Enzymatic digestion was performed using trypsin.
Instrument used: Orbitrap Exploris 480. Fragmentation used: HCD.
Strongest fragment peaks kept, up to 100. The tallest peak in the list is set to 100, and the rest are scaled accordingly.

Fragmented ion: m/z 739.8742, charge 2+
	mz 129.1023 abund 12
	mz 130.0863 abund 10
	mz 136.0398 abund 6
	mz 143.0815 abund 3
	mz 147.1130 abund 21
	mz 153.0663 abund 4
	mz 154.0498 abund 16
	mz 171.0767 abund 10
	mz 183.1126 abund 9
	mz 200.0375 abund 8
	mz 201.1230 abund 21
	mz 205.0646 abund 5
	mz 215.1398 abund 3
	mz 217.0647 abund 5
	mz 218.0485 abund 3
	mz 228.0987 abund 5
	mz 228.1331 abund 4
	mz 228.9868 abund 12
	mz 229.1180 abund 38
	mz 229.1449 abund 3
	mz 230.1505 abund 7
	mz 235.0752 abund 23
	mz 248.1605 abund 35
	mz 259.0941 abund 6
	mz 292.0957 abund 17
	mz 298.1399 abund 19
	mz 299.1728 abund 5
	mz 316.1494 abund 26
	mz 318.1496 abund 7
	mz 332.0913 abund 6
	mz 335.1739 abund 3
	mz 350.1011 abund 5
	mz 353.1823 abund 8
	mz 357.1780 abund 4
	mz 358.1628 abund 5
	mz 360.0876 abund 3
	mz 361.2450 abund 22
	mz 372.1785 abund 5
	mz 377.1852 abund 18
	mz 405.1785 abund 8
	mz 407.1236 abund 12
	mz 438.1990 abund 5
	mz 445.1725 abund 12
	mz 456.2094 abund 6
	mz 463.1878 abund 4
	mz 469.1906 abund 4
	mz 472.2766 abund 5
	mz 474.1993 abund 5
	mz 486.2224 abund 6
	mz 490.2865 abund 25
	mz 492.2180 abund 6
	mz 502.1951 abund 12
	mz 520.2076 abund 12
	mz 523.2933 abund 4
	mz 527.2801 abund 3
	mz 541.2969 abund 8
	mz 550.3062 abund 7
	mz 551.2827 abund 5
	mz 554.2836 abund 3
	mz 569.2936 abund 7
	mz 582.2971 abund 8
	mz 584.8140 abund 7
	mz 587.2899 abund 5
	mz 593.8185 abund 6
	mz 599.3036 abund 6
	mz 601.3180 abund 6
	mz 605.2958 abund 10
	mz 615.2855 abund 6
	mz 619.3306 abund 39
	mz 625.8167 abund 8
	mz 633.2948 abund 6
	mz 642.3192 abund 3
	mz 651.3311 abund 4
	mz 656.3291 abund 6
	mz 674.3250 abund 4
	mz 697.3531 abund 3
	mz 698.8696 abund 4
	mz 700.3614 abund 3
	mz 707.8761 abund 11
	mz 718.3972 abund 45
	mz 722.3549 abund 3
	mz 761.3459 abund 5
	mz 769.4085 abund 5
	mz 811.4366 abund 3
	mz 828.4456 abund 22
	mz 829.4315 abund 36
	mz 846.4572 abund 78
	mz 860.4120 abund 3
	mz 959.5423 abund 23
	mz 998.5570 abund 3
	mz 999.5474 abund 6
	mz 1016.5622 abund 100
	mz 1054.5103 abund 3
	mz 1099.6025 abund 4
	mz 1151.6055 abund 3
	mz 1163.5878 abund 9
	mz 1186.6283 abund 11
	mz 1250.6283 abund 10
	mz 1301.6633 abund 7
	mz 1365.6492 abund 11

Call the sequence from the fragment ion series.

The precursor ion (m/z 739.8742, charge 2+) has a neutral mass of 1477.734 Da.

The y ladder begins at 19.018 (water plus a proton) and is read from the C-terminus:
y1 147.1130: +128.0952 = K
y2 248.1605: +101.0475 = T
y3 361.2450: +113.0845 = L/I
y4 490.2865: +129.0415 = a mass that would fit E
y5 619.3306: +129.0441 = E
y6 718.3972: +99.0666 = V
y7 846.4572: +128.0600 = Q
y8 959.5423: +113.0851 = L/I
y9 1016.5622: +57.0199 = G
y10 1163.5878: +147.0256 = M(+15.99)
y11 1250.6283: +87.0405 = S
y12 1365.6492: +115.0209 = D
Delta (MH+ - last y): 113.09 = L/I

The b-ion series, read from the N-terminus, with a start of 1.007 (one proton):
b2 229.1180: +228.1107 = tentatively D + L/I, or E + V, or M + P, order unknown
b3 316.1494: +87.0314 = S
b4 463.1878: +147.0384 = M(+15.99)
b5 520.2076: +57.0198 = G
b6 633.2948: +113.0872 = L/I
b7 761.3459: +128.0511 = Q
b8 860.4120: +99.0661 = V

What the steps support is LDSM[Oxidation]GLQVE<129.0415>LTK; they leave the rest open. Each L may be isoleucine.

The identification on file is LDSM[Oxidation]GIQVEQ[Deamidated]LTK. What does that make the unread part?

129.0415 Da is Q[Deamidated], whose residues add up to 129.043.
Total: 1477.733 Da calculated, 1477.734 Da from the precursor.

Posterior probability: 0.99
Peak labels: 1016.5622 y9, 846.4572 y7, 718.3972 y6, 619.3306 y5, 229.1180 b2, 829.4315 y7-NH3, 248.1605 y2, 316.1494 b3, 490.2865 y4, 959.5423 y8, 235.0752 int SM[Oxidation], 361.2450 y3, 828.4456 y7-H2O, 147.1130 y1, 201.1230 a2, 298.1399 b3-H2O, 292.0957 int SM[Oxidation]G, 502.1951 b5-H2O, 407.1236 int DSM[Oxidation]G, 520.2076 b5, 129.1023 y1-H2O, 445.1725 b4-H2O, 1365.6492 y12, 1186.6283 y11-CH4SO, 707.8761 prec-CH4SO++, 1250.6283 y11, 130.0863 y1-NH3, 605.2958 a6, 1163.5878 y10, 405.1785 int SM[Oxidation]GI, 582.2971 y10++, 625.8167 y11++, 318.1496 int M[Oxidation]GI, 1301.6633 y12-CH4SO, 230.1505 y2-H2O, 550.3062 y10-CH4SO++, 569.2936 b6-CH4SO, 633.2948 b6, 999.5474 y9-NH3, 486.2224 int QVEQ[Deamidated], 601.3180 y5-H2O, 259.0941 int EQ[Deamidated], 332.0913 int DSM[Oxidation]-H2O, 615.2855 b6-H2O, 593.8185 y11-CH4SO++, 456.2094 b5-CH4SO, 350.1011 int DSM[Oxidation], 472.2766 y4-H2O, 761.3459 b7, 217.0647 int SM[Oxidation]-H2O, 299.1728 int GIQ, 358.1628 int VEQ[Deamidated], 205.0646 int M[Oxidation]G, 372.1785 int EQ[Deamidated]L, 1099.6025 y10-CH4SO, 357.1780 int QVE, 674.3250 y12-H2O++, 228.1331 int QV, 463.1878 b4, 215.1398 int LT, 697.3531 b7-CH4SO, 998.5570 y9-H2O, 1054.5103 b10-CH4SO, 860.4120 b8